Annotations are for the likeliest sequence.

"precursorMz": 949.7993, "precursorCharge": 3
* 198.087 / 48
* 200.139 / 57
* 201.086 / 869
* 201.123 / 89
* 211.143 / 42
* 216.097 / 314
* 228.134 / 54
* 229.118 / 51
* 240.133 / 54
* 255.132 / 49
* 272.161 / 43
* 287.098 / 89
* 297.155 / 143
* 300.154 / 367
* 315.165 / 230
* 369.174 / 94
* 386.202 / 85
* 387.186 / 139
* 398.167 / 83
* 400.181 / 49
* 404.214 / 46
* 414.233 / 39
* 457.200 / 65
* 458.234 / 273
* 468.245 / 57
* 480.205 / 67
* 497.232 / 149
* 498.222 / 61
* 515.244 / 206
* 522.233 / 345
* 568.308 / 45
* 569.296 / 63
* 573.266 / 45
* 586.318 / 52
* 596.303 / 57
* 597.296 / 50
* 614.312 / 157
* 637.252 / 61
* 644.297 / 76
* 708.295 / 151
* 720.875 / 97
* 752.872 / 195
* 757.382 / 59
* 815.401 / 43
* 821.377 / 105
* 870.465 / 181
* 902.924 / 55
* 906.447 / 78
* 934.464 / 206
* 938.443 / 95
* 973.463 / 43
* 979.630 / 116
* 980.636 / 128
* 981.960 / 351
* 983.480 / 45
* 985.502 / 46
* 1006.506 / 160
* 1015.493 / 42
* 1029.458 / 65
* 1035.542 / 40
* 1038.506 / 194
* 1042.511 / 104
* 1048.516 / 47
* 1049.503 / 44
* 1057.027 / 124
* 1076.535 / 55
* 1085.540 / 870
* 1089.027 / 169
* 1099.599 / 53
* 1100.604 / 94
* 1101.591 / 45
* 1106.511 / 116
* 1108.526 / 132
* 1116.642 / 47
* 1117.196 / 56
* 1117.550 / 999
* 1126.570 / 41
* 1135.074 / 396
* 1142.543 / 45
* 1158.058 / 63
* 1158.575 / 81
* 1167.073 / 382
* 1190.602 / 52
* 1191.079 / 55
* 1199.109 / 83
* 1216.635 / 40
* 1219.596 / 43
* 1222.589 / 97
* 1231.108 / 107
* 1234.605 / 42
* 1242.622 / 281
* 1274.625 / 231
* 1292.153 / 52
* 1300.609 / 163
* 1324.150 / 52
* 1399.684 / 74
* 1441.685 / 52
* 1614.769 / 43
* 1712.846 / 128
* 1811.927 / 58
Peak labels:
int SQ-H2O 198.087
int QV-CO 200.139
b2 201.086
int IS 201.123
int SQ 216.097
int QV 228.134
int EV 229.118
a3 272.161
int VSQ-H2O 297.155
b3 300.154
int VSQ 315.165
b4-H2O 369.174
int QVGT 386.202
b4 387.186
int VSQV 414.233
y4-CH4SO 458.234
b5-H2O 497.232
b5-NH3 498.222
b5 515.244
y4 522.233
a6 586.318
b6-H2O 596.303
b6 614.312
y6-CH4SO 644.297
y6 708.295
y13-CH4SO++ 720.875
y13++ 752.872
y7-CH4SO 757.382
y7 821.377
y8-CH4SO 870.465
y16++ 902.924
y17-CH4SO++ 906.447
y8 934.464
y17++ 938.443
y18++ 981.960
y19-CH4SO++ 1006.506
y19++ 1038.506
y10-CH4SO 1042.511
y20-CH4SO++ 1057.027
y20++ 1089.027
y10 1106.511
y21-H2O++ 1108.526
y22-CH4SO++ 1135.074
y22-H2O++ 1158.058
y22++ 1167.073
y23-CH4SO++ 1199.109
y11 1219.596
y23-NH3++ 1222.589
y23++ 1231.108
y24-CH4SO++ 1242.622
y24++ 1274.625
y25-CH4SO++ 1292.153
y25++ 1324.150
Putative peptide: AEVSQVGTISANADREIGDLIADAM(ox)ER, 99%
Precursor mass error: +1.6 ppm
Bond coverage: 17 of 26
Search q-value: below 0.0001
From protein: Mitochondria-targeted chaperonin (CPN60_1, B7FQ72)
Location: 166-192
Taxon: Phaeodactylum tricornutum
Precursor neutral mass: 2846.376 Da

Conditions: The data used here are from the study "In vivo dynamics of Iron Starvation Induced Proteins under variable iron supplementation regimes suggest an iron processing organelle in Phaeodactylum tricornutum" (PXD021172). The sample is from Phaeodactylum tricornutum. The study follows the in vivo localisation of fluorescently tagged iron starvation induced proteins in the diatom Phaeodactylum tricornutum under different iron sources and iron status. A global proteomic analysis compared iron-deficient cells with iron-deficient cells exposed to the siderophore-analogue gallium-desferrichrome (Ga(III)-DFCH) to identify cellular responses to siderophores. Digested with trypsin. The instrument used was Q Exactive Plus.